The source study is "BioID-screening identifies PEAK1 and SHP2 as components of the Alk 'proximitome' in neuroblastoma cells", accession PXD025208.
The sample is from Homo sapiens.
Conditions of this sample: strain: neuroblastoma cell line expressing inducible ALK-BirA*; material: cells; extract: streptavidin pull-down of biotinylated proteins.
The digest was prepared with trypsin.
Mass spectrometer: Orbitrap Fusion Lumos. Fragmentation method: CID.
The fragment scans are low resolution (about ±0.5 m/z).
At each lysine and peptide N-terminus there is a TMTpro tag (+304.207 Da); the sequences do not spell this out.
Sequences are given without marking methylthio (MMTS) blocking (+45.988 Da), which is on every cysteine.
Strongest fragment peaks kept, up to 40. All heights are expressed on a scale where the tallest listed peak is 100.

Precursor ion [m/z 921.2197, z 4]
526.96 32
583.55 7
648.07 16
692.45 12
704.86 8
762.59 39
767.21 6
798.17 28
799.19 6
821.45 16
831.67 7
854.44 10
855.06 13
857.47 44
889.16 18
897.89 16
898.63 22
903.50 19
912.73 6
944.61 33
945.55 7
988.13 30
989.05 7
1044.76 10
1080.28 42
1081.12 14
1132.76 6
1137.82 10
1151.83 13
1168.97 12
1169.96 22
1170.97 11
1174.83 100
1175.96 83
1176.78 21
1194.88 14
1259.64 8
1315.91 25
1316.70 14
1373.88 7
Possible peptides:
#1 KAEDIENDALSPEEQEECKNYLR	99%
Molecular formula: C138[13C]21H256N34[15N]6O54S2; Precursor error: +0.4 ppm; Backbone bonds with an ion: 11 of 22; Taxon: Homo sapiens; Stretches of unproven order: K1-D4, P12-E13, Q15-L22
Peak identities: 526.96 is b4++ | 583.55 is b5++ | 648.07 is b6++ | 704.86 is b7++ | 762.59 is b8++ | 767.21 is y9++ | 798.17 is b9++ | 831.67 is y10++ | 854.44 is b10++ | 889.16 is b11-H2O++ | 897.89 is b11++ | 944.61 is y12++ | 988.13 is y13++ | 1044.76 is y14++ | 1080.28 is y15++ | 1137.82 is y16++ | 1169.96 is b22+++ | 1194.88 is y17++ | 1315.91 is y19++